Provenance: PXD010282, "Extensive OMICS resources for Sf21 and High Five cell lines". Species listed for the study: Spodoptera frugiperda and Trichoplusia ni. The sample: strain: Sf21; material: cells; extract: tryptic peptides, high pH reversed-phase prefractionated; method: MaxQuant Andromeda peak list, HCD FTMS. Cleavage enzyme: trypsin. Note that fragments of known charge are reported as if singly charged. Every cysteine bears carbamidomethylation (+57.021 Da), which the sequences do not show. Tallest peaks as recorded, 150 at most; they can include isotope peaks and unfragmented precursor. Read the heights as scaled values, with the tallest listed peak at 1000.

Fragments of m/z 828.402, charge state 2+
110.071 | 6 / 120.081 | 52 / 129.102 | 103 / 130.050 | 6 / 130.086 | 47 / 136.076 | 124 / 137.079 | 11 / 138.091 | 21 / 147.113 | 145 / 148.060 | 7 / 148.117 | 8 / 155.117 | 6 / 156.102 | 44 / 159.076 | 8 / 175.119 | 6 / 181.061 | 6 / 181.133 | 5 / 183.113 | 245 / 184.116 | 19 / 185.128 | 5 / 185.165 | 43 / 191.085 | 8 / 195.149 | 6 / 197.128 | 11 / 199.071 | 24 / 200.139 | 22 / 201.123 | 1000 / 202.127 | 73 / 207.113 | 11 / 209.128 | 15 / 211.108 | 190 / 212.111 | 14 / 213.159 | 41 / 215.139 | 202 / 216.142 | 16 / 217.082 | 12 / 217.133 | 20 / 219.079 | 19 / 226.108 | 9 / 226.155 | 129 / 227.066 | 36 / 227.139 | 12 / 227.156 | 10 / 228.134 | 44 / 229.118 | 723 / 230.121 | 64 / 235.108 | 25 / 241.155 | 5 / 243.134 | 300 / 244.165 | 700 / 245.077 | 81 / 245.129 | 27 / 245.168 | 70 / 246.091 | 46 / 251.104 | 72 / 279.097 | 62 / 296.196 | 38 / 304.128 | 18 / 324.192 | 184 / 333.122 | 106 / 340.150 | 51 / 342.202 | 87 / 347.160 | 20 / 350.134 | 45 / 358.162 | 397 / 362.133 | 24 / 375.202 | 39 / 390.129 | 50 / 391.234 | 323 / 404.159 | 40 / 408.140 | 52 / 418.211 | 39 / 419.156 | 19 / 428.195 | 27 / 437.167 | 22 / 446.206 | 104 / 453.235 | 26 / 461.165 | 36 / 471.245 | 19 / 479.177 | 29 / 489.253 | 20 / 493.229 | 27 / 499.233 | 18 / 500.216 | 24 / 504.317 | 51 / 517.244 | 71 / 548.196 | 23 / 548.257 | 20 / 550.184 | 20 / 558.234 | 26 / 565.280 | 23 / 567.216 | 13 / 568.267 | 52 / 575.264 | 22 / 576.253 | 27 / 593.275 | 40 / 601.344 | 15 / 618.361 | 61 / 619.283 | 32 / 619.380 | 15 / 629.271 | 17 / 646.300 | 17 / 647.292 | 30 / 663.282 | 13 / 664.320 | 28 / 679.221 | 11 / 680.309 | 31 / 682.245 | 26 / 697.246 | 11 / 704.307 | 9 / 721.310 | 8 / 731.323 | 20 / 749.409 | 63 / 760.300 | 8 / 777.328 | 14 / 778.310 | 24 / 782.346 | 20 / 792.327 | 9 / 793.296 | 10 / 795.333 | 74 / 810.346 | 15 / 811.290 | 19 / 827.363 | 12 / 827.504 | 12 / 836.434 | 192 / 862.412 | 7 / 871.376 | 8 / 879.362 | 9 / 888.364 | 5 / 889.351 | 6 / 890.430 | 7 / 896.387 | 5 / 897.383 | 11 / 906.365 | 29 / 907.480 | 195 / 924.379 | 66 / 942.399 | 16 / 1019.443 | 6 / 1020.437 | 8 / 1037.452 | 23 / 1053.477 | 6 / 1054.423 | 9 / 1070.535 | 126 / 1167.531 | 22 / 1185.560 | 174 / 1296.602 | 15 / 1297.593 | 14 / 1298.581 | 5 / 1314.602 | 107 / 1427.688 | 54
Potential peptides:
1. EVLEDYASMNLFPK (near certain)
Modified residues: none; Matched intensity: 77%; Neutral mass: 1654.789 Da
Explained peaks: [(147.113, "y1"), (244.165, "y2"), (391.234, "y3"), (504.317, "y4"), (618.361, "y5"), (836.434, "y7"), (1070.535, "y9"), (1185.560, "y10"), (1314.602, "y11"), (1427.688, "y12"), (229.118, "b2"), (342.202, "b3"), (471.245, "b4"), (129.102, "y1-H2O"), (130.086, "y1-NH3"), (226.155, "y2-H2O"), (227.139, "y2-NH3"), (1296.602, "y11-H2O"), (211.108, "b2-H2O"), (324.192, "b3-H2O"), (453.235, "b4-H2O"), (731.323, "b6-H2O"), (1020.437, "b9-H2O"), (201.123, "a2"), (159.076, "internal-AS"), (185.165, "internal-VL-CO"), (191.085, "internal-SM-CO"), (200.139, "internal-NL-CO"), (207.113, "internal-YA-CO"), (213.159, "internal-VL"), (215.139, "internal-LE-CO"), (217.082, "internal-ED-CO"), (217.133, "internal-FP-CO"), (219.079, "internal-SM"), (227.066, "internal-ED-H2O"), (228.134, "internal-NL"), (235.108, "internal-YA"), (243.134, "internal-LE"), (245.077, "internal-ED"), (245.129, "internal-FP"), (246.091, "internal-MN"), (251.104, "internal-DY-CO"), (279.097, "internal-DY"), (333.122, "internal-SMN"), (340.150, "internal-LED-H2O"), (350.134, "internal-DYA"), (358.162, "internal-LED"), (375.202, "internal-NLF"), (390.129, "internal-EDY-H2O"), (404.159, "internal-ASMN"), (408.140, "internal-EDY"), (437.167, "internal-DYAS"), (446.206, "internal-SMNL"), (479.177, "internal-EDYA"), (120.081, "F immonium"), (136.076, "Y immonium"), (137.079, "Y immonium isotope"), (148.117, "y1 isotope"), (202.127, "a2 isotope"), (212.111, "b2-H2O isotope"), (216.142, "internal-LE-CO isotope"), (227.156, "y2-H2O isotope"), (230.121, "b2 isotope"), (245.168, "y2 isotope")]